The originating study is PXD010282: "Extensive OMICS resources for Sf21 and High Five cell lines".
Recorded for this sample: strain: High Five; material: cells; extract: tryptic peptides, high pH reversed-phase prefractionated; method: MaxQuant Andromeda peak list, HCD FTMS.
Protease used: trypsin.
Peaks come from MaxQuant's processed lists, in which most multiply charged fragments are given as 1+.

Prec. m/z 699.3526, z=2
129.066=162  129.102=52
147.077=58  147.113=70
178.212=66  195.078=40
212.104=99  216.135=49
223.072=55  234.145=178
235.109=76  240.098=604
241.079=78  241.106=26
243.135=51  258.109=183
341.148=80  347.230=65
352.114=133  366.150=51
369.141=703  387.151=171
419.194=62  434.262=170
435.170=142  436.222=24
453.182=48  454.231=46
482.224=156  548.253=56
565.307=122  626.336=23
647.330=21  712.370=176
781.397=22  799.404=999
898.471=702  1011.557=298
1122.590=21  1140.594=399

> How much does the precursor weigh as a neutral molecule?
1396.691 Da, the result of (m/z minus 1.00728) times 2.

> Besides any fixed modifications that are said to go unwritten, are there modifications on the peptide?
No, there is none to report.

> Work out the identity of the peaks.
y(1)+ at 147.11, y(2)+ at 234.15, y(3)+ at 347.23, y(4)+ at 434.26, y(5)+ at 565.31, y(6)+ at 712.37, y(7)+ at 799.40, y(8)+ at 898.47, y(9)+ at 1011.56, y(10)+ at 1140.59, b(2)+ at 258.11, b(3)+ at 387.15, y(1)-H2O+ at 129.10, y(2)-H2O+ at 216.14, y(7)-H2O+ at 781.40, y(10)-H2O+ at 1122.59, b(2)-H2O+ at 240.10, b(2)-NH3+ at 241.08, b(3)-H2O+ at 369.14, b(4)-H2O+ at 482.22, int(SF) at 235.11, int(EL) at 243.14, int(SFM) at 366.15, int(MSIS) at 419.19, int(SFMS) at 453.18

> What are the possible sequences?
EQELVSFMSISK
Estimated confidence: 0.99

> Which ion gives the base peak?
Ion y(7)+ is the peak at m/z 799.404: the last 7 residues (SFMSISK), charge 1+.